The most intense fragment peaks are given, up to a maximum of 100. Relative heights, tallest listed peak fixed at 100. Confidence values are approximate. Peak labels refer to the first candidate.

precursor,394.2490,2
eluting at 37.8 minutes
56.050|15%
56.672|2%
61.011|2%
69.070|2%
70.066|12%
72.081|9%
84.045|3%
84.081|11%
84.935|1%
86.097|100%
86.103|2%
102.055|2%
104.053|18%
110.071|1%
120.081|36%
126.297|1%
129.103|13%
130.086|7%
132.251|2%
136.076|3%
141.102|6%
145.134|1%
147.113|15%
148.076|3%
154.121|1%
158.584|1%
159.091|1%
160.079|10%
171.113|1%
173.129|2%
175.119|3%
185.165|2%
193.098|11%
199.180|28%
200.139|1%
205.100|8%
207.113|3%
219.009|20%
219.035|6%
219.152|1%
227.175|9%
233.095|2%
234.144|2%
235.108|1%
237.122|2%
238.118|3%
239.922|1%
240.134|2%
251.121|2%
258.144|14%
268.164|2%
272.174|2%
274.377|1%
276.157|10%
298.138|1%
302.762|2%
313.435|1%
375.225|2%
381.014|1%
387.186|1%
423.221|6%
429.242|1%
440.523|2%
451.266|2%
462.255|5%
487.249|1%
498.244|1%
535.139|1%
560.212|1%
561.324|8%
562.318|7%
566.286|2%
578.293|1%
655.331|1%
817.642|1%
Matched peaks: 147.113 y1, 276.157 y2, 375.225 y3, 462.255 y4, 561.324 y5, 227.175 b2, 129.103 y1-H2O, 130.086 y1-NH3, 258.144 y2-H2O, 199.180 a2, 72.081 Imm-V, 84.045 Imm-E-H2O, 84.081 Imm-K-NH3, 86.097 Imm-L/I, 102.055 Imm-E
Possible identities:
- ILVSVEK: firm, 98%
PTMs: none
Precursor error: -2.1 ppm
Bond coverage: 5 of 6
Taxon: Drosophila melanogaster
Neutral mass: 786.483 Da

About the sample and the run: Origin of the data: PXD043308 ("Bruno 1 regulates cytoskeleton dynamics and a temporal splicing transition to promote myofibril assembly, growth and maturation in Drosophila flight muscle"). The biological material was derived from Drosophila melanogaster. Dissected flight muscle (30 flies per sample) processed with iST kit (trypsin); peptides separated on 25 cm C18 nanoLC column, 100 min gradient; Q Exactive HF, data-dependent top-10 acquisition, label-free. Sample details: material: flight muscle. Digestion: trypsin. Instrument = Q Exactive HF; fragmentation = HCD.